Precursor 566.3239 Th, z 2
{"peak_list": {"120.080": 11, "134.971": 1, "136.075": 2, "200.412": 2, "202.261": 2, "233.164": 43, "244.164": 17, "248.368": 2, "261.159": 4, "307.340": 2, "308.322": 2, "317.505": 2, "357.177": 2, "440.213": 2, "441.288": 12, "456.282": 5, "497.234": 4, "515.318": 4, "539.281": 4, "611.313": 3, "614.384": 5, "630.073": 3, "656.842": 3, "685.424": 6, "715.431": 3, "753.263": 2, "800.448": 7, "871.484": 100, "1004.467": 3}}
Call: FIADAVASLPK (very strong)
Chemical formula: C53H86N12O15
Calculated monoisotopic mass: 1130.6336 Da
Error: -0.3 ppm
Explained intensity: 77%
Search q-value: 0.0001
Order not fixed by the main ion series: F1-I2, A7-L9, P10-K11
Peak identities:
immonium F 120.08
a2 233.16
y2 244.16
b2 261.16
int(ADAV) 357.18
y5 515.32
y6 614.38
y7 685.42
y8 800.45
y9 871.48

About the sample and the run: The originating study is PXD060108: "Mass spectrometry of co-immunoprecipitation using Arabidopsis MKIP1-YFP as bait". Origin (species): Arabidopsis thaliana. The sample: strain: Col-0; extract: anti-YFP co-immunoprecipitate. Digest: trypsin. Acquisition instrument: Q Exactive. The software merged each recognised isotope cluster into one peak at charge 1.